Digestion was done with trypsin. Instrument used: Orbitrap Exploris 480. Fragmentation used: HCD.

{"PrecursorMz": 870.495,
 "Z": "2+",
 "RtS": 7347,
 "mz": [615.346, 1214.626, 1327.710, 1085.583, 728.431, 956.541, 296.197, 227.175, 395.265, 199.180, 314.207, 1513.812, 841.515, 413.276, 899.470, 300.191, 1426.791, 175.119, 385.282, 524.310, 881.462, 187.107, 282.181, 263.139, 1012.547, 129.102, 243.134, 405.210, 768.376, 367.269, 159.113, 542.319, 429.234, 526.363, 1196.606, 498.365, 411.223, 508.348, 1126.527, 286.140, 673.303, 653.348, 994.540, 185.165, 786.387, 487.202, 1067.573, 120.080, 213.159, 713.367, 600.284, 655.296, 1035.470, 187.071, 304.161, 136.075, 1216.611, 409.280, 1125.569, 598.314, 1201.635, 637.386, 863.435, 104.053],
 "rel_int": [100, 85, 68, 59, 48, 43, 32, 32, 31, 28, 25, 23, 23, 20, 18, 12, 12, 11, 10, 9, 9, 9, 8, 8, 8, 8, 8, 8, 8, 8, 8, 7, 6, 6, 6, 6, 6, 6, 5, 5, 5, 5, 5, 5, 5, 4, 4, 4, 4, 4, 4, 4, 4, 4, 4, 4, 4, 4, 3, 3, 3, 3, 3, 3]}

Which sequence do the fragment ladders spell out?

With a charge of 2+, the precursor at m/z 870.495 amounts to 1738.975 Da as a neutral molecule.

y ions read from the C-terminal end; the starting point is water plus a proton (19.018):
y1 175.119: +156.101 = R
y2 304.161: +129.042 = E
y3 405.210: +101.049 = T
y5 615.346: +210.136 = a gap, perhaps L/I + P
y6 728.431: +113.085 = L/I
y7 841.515: +113.084 = L/I
y8 956.541: +115.026 = D
y9 1085.583: +129.042 = E
y10 1214.626: +129.043 = E
y11 1327.710: +113.084 = L/I
y12 1426.791: +99.081 = V
y13 1513.812: +87.021 = S
Subtract the last y ion from the whole peptide (MH+): 226.17 = perhaps L/I + L/I

The b-ion series, read from the N-terminus, with a start of 1.007 (one proton):
b2 227.175: +226.168 = perhaps L/I + L/I
b3 314.207: +87.032 = S
b4 413.276: +99.069 = V
b5 526.363: +113.087 = L/I
b(n) 899.470: +373.107 = a stretch that the mass alone does not identify
b(n) 1012.547: +113.077 = L/I

These singly charged ions give only part of the sequence: <226.168>SVLEEDLL<210.136>TER. L is written for L/I.

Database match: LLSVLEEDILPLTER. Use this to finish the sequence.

- LL: calculated 226.168, observed 226.168
- PL: calculated 210.137, observed 210.136
Total: 1738.972 Da calculated, 1738.975 Da from the precursor.

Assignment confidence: 0.99
Peaks accounted for: 159.113: int SV-CO, 175.119: y1, 185.165: int VL-CO, 187.107: int SV, 199.180: a2, 213.159: int VL, 227.175: b2, 243.134: int LE, 282.181: int LSV-H2O, 296.197: b3-H2O, 300.191: int LSV, 304.161: y2, 314.207: b3, 385.282: a4, 395.265: b4-H2O, 405.210: y3, 413.276: b4, 429.234: int SVLE, 487.202: int LEED, 498.365: a5, 508.348: b5-H2O, 526.363: b5, 598.314: y5-NH3, 615.346: y5, 637.386: b6-H2O, 728.431: y6, 841.515: y7, 881.462: b8-H2O, 899.470: b8, 956.541: y8, 994.540: b9-H2O, 1012.547: b9, 1067.573: y9-H2O, 1085.583: y9, 1196.606: y10-H2O, 1214.626: y10, 1327.710: y11, 1426.791: y12, 1513.812: y13